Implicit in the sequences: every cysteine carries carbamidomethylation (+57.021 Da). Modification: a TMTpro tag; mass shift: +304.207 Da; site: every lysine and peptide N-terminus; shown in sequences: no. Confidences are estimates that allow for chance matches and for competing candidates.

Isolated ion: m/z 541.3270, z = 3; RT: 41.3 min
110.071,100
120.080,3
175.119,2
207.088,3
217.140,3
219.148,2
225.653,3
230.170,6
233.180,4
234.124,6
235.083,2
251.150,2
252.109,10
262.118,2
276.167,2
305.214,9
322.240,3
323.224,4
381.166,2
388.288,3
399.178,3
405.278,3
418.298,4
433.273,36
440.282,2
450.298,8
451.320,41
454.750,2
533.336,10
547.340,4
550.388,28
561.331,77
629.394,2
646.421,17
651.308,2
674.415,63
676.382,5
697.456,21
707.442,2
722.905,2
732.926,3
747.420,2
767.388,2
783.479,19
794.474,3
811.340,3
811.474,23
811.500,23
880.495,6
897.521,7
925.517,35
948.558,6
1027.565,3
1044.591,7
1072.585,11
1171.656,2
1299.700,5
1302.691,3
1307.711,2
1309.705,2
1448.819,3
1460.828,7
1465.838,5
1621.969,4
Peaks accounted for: 451.32 -> y1 +K; 550.39 -> y2 +V; 697.46 -> y3 +F; 811.50 -> y4 +N; 948.56 -> y5 +H; 433.27 -> b1 +Q; 561.33 -> b2 +Q; 674.42 -> b3 +L; 811.47 -> b4 +H; 925.52 -> b5 +N; 1072.59 -> b6 +F; 1171.66 -> b7 +V; 794.47 -> y4-NH3; 454.75 -> b5-NH3++; 405.28 -> a1; 533.34 -> a2; 646.42 -> a3; 783.48 -> a4; 897.52 -> a5; 1044.59 -> a6; 1621.97 -> precursor; 234.12 -> int. NF-CO; 251.15 -> int. LH; 252.11 -> int. HN; 262.12 -> int. NF; 399.18 -> int. HNF; 110.07 -> imm. H; 120.08 -> imm. F; 305.21 -> cleaved tag
Putative peptide: QQLHNFVK
Probability correct: 99%
Mods: only the fixed ones
Elemental formula: C62[13C]14H122N16[15N]4O18
Theoretical neutral mass: 1620.9597 Da
Mass error: -0.3 ppm
Backbone bonds with an ion: 7 of 7
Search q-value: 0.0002
Measured neutral mass: 1620.959 Da
Order taken from the database: none

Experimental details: In terms of species, the sample is from Rattus norvegicus. Experimental condition: material: hippocampus; time: aged (70 weeks old at start); tmt mix: ethanol gavage and water gavage rats; fraction: 12. Digest: trypsin. Acquired on Q Exactive HF.